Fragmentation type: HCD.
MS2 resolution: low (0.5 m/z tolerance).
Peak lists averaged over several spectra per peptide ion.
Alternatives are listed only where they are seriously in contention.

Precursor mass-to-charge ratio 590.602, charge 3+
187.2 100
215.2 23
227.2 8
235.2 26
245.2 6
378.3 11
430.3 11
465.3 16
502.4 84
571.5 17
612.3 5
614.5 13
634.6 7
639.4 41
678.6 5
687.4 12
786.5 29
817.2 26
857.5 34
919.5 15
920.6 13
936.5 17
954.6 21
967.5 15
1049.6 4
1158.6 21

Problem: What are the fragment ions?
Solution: 187.2 a2, 215.2 b2, 378.3 b3, 465.3 y11(3+), 502.4 y4, 612.3 b5, 639.4 y5, 786.5 y6, 857.5 y7, 1158.6 y9

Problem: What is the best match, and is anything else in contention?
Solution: DVYAYWDAFHPTER
ID confidence: confident

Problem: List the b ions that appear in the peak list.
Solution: b2, b3 and b5.

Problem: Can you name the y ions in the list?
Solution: y4, y5, y6, y7, y9 and y11.